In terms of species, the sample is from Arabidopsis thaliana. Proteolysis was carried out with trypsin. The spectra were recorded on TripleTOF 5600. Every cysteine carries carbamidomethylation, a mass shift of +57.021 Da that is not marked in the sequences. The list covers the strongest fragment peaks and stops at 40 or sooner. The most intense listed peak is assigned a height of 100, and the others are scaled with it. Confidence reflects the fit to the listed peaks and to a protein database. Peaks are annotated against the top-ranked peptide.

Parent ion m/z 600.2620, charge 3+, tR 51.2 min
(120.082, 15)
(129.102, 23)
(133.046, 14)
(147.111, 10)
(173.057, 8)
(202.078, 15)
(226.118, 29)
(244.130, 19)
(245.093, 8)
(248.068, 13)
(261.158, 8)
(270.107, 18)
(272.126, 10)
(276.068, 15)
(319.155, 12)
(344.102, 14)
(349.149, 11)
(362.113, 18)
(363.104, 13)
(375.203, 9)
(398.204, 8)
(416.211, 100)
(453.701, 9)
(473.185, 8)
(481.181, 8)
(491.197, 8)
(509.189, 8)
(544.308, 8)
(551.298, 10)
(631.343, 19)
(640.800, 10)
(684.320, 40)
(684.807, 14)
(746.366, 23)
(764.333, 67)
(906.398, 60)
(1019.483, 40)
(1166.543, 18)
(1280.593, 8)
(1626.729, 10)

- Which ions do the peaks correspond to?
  {"F immonium": 120.082, "y1-H2O": 129.102, "y1": 147.111, "b2": 173.057, "a3": 244.130, "int CS": 248.068, "int FL": 261.158, "int PGD": 270.107, "b3": 272.126, "int CSN-H2O": 344.102, "int SNF": 349.149, "int CSN": 362.113, "int NFL": 375.203, "y4-H2O": 398.204, "y4": 416.211, "y8^2+": 453.701, "y5": 544.308, "y6": 631.343, "y11^2+": 640.800, "y12^2+": 684.320, "y7": 746.366, "y13^2+": 764.333, "y8": 906.398, "y9": 1019.483, "y10": 1166.543, "y11": 1280.593, "y14": 1626.729}

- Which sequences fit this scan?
  N(deam)GVCSNFLCDSKPGDK - fairly confident

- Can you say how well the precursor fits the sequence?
  Error -1.1 ppm vs. calculated m/z 600.2627.

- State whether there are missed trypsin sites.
  Zero.

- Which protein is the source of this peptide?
  Ferredoxin--NADP reductase, root isozyme 2, chloroplastic (RFNR2, Q9S9P8), residues 197 to 212; the same sequence is also encoded elsewhere (other genes: 2).